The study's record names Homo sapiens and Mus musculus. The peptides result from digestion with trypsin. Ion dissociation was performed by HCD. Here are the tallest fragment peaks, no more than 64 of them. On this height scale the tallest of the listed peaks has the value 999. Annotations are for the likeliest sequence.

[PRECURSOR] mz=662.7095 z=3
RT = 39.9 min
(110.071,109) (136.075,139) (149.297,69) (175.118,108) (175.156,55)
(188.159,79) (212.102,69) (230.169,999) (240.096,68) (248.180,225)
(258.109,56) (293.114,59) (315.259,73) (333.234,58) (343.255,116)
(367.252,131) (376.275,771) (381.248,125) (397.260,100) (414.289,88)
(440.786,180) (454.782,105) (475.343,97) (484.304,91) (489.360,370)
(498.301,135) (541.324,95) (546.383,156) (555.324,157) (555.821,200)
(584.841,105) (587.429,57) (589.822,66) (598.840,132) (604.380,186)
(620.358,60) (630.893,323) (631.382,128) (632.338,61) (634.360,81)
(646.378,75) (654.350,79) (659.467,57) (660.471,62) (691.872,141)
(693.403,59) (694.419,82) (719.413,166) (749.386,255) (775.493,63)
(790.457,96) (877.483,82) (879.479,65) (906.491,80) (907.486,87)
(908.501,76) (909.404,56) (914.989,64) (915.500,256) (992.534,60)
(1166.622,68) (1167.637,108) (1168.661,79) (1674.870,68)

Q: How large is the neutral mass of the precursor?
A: First m/z − 1.00728, then × 3: 1985.107 Da.

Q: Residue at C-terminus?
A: Lysine, symbol K.

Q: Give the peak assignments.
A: 230.169 tag ion | 376.275 y1 | 381.248 b3++ | 454.782 b4++ | 489.360 y2 | 498.301 b5++ | 555.324 b6++ | 555.821 b6++ 13C | 587.429 b1 | 598.840 b7++ | 604.380 y3 | 634.360 b8++ | 691.872 b9++ | 719.413 y4 | 749.386 b10++ | 790.457 y5 | 877.483 y6

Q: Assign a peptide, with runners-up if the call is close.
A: {"[TMT6plex]-K[TMT6plex]SSFSNSADDIK[TMT6plex]": "99%"}

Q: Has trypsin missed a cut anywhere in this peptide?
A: 1 missed: after K1.